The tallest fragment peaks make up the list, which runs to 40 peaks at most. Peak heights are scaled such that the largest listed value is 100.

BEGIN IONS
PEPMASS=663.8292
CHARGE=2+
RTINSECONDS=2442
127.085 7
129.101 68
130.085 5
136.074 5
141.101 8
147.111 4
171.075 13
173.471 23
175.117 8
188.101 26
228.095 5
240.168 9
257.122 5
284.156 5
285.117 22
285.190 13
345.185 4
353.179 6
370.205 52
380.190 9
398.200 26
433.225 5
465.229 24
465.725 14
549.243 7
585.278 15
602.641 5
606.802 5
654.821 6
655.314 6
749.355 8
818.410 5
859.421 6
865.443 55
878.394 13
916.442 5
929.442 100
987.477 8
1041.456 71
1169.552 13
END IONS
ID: GGP[Oxidation]GLP[Oxidation]GPIGM[Oxidation]P[Oxidation]GR 70%
Fragment annotation:
y1	175.12
b3	228.10
a4	257.12
internal P[Oxidation]GL	284.16
b4	285.12
y3	345.19
a5	370.21
y7^2	380.19
b5	398.20
y9-CH4SO^2	433.23
y9^2	465.23
y5	549.24
y12^2	606.80
precursor-H2O^2	654.82
precursor-NH3^2	655.31
y9-CH4SO	865.44
y9	929.44

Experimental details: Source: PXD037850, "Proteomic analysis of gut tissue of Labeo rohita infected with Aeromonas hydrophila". organism=Labeo rohita. Conditions of this sample: material: intestine tissue; treatment: vehicle (PBS injection); time: 48 hours post infection. Proteolysis was carried out with trypsin. Peptides were fragmented with HCD and the spectra were recorded on Orbitrap Fusion.